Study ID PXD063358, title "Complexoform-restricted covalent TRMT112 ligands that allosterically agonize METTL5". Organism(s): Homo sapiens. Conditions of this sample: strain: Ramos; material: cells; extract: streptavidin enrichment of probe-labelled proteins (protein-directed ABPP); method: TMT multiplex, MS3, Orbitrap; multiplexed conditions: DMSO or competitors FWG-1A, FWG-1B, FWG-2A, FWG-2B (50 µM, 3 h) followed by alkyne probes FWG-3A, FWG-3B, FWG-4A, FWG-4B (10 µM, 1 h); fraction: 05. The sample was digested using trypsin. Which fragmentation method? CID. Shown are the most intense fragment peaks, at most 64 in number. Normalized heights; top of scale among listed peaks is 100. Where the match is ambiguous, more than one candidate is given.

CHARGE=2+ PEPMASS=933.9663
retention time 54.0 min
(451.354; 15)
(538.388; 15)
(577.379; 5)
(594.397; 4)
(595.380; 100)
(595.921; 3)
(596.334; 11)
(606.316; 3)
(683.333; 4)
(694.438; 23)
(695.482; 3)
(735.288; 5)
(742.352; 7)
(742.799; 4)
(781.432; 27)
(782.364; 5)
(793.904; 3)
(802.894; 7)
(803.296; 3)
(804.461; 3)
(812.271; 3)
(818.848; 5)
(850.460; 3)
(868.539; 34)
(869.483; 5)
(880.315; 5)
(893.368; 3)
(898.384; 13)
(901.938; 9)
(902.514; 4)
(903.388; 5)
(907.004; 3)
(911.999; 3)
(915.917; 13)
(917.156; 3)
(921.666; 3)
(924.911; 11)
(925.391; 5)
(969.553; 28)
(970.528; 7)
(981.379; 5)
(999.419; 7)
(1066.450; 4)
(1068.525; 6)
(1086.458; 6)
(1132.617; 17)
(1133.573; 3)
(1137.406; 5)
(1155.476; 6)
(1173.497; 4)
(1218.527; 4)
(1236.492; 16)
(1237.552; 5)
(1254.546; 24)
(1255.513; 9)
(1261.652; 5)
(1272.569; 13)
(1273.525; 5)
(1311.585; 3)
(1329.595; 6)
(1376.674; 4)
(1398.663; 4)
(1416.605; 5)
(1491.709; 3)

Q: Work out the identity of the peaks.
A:
| m/z | ion |
|---|---|
| 595.380 | y3 |
| 694.438 | y4 |
| 969.553 | y7 |
| 1132.617 | y8 |
| 1261.652 | y9 |
| 1376.674 | y10 |
| 1491.709 | y11 |
| 802.894 | y12²⁺ |
| 898.384 | b7 |
| 999.419 | b8 |
| 1086.458 | b9 |
| 1173.497 | b10 |
| 1272.569 | b11 |
| 1329.595 | b12 |
| 1416.605 | b13 |
| 577.379 | y3-H2O |
| 793.904 | y12-H2O²⁺ |
| 1155.476 | b10-H2O |
| 1254.546 | b11-H2O |
| 1311.585 | b12-H2O |

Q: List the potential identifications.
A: YVLDDEYTSSVGSK(+304.21)
P(correct): 99%